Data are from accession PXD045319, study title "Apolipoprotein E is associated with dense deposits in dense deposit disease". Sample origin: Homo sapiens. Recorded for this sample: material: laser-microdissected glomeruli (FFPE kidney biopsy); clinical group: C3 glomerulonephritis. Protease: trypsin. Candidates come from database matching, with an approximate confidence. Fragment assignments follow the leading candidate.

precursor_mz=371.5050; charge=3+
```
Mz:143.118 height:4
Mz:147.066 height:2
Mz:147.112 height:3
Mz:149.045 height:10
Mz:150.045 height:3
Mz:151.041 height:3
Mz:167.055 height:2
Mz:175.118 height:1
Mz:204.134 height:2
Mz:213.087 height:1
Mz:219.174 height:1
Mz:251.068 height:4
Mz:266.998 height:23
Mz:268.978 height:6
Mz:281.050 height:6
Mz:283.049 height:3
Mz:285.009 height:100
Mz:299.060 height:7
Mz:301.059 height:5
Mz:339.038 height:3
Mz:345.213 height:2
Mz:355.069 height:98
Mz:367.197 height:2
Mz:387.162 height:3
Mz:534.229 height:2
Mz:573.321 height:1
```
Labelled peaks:
147.112	y1
204.134	y2
367.197	y3
387.162	b3
534.229	b4
Candidates: {"DDRFPDYGK": "90%"}
PTMs: none
Matched intensity: 4%
Bonds covered: 5 of 8
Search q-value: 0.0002
Protein: Tensin-3 (TNS3, Q68CZ2)
Location: 285-293
Measured neutral mass: 1111.493 Da